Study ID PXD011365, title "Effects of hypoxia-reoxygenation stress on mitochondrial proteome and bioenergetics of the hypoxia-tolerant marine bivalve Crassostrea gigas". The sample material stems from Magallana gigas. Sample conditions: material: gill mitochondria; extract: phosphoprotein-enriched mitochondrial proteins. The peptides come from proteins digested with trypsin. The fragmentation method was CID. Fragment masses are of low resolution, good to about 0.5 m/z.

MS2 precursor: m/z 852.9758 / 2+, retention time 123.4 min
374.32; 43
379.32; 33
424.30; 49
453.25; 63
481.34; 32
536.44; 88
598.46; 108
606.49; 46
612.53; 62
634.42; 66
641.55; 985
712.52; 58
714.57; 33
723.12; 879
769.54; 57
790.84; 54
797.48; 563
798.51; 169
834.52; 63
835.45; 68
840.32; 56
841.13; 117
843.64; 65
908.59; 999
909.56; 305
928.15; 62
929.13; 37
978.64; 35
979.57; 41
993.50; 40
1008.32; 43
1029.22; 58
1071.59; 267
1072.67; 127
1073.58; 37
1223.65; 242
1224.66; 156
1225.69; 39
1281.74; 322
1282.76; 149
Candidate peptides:
1. FIYPLYPVNPNVLR (confidence 90%)
PTMs: none | Precursor mass error: -1.7 ppm | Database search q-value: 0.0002 | Source protein: Cadherin domain-containing protein (A0A8W8I2S4) | Protein's organism: Magallana gigas | Measured neutral mass: 1703.937 Da | Order not fixed by the main ion series: F1-I2, P4-L5, P7-V8, P10-R14
Assigned peaks: y5 at 598.46 | y6 at 712.52 | y8 at 908.59 | y9 at 1071.59 | y9^2+ at 536.44 | y11 at 1281.74 | y11^2+ at 641.55 | y12^2+ at 723.12 | b3 at 424.30 | b5 at 634.42 | b6 at 797.48 | b8 at 993.50 | a5 at 606.49 | a6 at 769.54 | b6 M+1 at 798.51 | y8 M+1 at 909.56 | y9 M+1 at 1072.67 | y11 M+1 at 1282.76